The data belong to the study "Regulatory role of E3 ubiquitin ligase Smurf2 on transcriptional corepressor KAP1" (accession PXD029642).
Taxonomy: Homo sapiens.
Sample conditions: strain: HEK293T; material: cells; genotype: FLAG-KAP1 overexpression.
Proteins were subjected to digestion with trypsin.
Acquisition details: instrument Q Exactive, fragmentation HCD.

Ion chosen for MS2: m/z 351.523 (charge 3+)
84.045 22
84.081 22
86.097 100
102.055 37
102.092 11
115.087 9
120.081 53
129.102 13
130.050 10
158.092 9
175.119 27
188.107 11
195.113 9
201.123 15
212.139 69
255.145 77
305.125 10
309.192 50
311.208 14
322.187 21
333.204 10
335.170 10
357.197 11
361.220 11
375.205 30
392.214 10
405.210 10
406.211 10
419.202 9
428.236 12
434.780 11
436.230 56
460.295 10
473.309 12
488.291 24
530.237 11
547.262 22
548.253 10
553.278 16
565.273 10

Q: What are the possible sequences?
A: KVM(+15.99)LENFR, probability 99%

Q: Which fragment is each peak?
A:
84.045 → immonium E-H2O
84.081 → immonium K-NH3
86.097 → immonium L/I
102.055 → immonium E
120.081 → immonium F
158.092 → y(1)-NH3
175.119 → y(1)
188.107 → b(3)^2
311.208 → b(3)-CH4SO
322.187 → y(2)
357.197 → b(3)-H2O
375.205 → b(3)
419.202 → y(3)-NH3
436.230 → y(3)
460.295 → a(4)
488.291 → b(4)
547.262 → y(4)-H2O
565.273 → y(4)